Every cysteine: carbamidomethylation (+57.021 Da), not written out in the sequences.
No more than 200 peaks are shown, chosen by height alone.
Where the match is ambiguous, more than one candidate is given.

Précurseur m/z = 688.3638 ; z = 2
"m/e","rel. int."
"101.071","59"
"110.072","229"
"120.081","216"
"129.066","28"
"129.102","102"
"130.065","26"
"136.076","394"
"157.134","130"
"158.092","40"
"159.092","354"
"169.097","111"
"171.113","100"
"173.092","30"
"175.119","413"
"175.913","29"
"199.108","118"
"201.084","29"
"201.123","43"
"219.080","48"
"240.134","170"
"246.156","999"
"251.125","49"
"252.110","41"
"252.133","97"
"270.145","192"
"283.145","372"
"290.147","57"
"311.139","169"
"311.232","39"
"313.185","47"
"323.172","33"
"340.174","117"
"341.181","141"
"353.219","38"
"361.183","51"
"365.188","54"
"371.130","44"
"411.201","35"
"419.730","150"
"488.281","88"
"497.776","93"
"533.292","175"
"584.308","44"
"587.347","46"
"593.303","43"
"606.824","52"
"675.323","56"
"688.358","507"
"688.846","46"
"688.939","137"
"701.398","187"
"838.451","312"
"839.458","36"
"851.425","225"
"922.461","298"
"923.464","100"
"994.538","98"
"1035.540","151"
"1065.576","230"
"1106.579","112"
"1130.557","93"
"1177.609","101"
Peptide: YFAGVHNLLDAR
Posterior probability: 90%
Modified residues: none
Formula: C63H94N18O17
Calculated monoisotopic mass: 1374.7044 Da
Precursor mass error: +6.3 ppm
Explained intensity: 59%
Bond coverage: 9 of 11
Protein: TonB-dependent receptor (MXAN_0518, Q1DEY6)
Protein positions: 918-929
Precursor neutral mass: 1374.713 Da
Order taken from the database: G4-V5
Peak annotations: 246.156 (y2), 688.358 (p^2), 175.119 (y1), 136.076 (Y immonium), 283.145 (a2), 838.451 (y7), 1065.576 (y10), 110.072 (H immonium), 120.081 (F immonium), 701.398 (y6), 533.292 (y10^2), 311.139 (b2), 419.730 (y7^2), 994.538 (y9), 1130.557 (b10), 497.776 (y9^2), 101.071 (AG-CO internal), 675.323 (b6), 606.824 (y11^2), 361.183 (y3), 587.347 (y5), 252.110 (HN internal), 158.092 (y1-NH3), 839.458 (y7 13C), 129.066 (AG internal)

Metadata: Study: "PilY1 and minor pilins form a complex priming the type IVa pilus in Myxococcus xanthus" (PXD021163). Organism(s): Myxococcus xanthus DK 1622. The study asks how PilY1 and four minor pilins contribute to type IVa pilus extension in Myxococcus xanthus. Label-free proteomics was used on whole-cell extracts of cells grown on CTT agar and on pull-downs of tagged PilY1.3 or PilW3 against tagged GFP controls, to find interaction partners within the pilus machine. Sample details: strain: DK1622 derivative. Proteolytic enzyme: trypsin. Mass spectrometer used: Q Exactive.